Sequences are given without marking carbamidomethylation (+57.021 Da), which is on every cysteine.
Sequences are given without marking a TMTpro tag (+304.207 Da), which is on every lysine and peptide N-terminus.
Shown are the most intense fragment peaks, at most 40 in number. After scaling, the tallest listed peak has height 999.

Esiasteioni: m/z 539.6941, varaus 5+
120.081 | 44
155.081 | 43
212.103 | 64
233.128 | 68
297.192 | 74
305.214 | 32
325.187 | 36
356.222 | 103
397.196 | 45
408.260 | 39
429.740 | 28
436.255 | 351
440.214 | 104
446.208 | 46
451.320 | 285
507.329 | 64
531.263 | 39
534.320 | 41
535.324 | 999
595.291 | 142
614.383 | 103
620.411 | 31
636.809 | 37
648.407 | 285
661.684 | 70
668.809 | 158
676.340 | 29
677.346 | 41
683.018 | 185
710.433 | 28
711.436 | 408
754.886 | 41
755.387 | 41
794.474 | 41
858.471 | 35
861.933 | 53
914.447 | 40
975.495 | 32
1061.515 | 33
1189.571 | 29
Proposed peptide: MVIPGGIDVHTHFQM[Oxidation]PYK
Confidence in the match: almost certain, 99%
Elemental formula: C111[13C]14H194N26[15N]4O31S2
Monoisotopic mass: 2693.4319 Da
Error: +0.8 ppm
Matched intensity: 80%
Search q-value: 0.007
Observed mass: 2693.434 Da
Order not fixed by the main ion series: G5-I7, D8-V9, H10-Q14
Interpreted peaks:
120.081 | 44 (imm. F)
155.081 | 43 (int. PG)
212.103 | 64 (int. PGG)
233.128 | 68 (unassigned)
297.192 | 74 (unassigned)
305.214 | 32 (cleaved tag)
325.187 | 36 (int. IPGG)
356.222 | 103 (y3++)
397.196 | 45 (unassigned)
408.260 | 39 (a1)
429.740 | 28 (y4++)
436.255 | 351 (b1)
440.214 | 104 (int. PGGID)
446.208 | 46 (unassigned)
451.320 | 285 (y1)
507.329 | 64 (a2)
531.263 | 39 (unassigned)
534.320 | 41 (unassigned)
535.324 | 999 (b2)
595.291 | 142 (unassigned)
614.383 | 103 (y2)
620.411 | 31 (a3)
636.809 | 37 (unassigned)
648.407 | 285 (b3)
661.684 | 70 (unassigned)
668.809 | 158 (unassigned)
676.340 | 29 (unassigned)
677.346 | 41 (y8-H2O++)
683.018 | 185 (y15+++)
710.433 | 28 (unassigned)
711.436 | 408 (y3)
754.886 | 41 (y9++)
755.387 | 41 (y9++ 13C)
794.474 | 41 (y4-CH4SO)
858.471 | 35 (y4)
861.933 | 53 (y11++)
914.447 | 40 (unassigned)
975.495 | 32 (y14++)
1061.515 | 33 (unassigned)
1189.571 | 29 (unassigned)

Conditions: The analysed material came from Mus musculus. Experimental condition: extract: streptavidin-enriched biotinylated proteins; fraction: fraction 10. The proteins underwent trypsin digestion. Peptide fragmentation: HCD.